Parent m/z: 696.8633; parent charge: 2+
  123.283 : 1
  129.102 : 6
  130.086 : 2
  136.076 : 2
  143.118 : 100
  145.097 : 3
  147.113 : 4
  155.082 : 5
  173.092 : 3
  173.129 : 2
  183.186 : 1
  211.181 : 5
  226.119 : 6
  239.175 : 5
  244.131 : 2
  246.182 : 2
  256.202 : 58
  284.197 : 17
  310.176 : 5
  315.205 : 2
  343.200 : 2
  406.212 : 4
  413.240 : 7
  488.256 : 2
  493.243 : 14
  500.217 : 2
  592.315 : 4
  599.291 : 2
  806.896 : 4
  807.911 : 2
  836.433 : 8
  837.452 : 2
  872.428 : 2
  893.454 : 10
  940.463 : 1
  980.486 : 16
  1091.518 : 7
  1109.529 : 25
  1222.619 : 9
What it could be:
- (+57.02)-ILESGPFVSC(+57.02)VK (prob. 80%)
Marked peaks:
y1-H2O	129.102
y1-NH3	130.086
a1	143.118
y1	147.113
int. GP	155.082
y2	246.182
a2	256.202
b2	284.197
y3	406.212
b3	413.240
y4	493.243
y5	592.315
y7	836.433
y8	893.454
y9	980.486
y10-H2O	1091.518
y10	1109.529
y11	1222.619

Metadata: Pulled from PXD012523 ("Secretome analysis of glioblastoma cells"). In terms of species, the sample is from Homo sapiens. Sample conditions: strain: LN308 glioblastoma cell line; material: conditioned medium (secretome); medium: serum-free DMEM; extract: ethanol-precipitated proteins, tryptic digest. The proteins had been digested by trypsin. How were the spectra acquired? On Q Exactive, using HCD.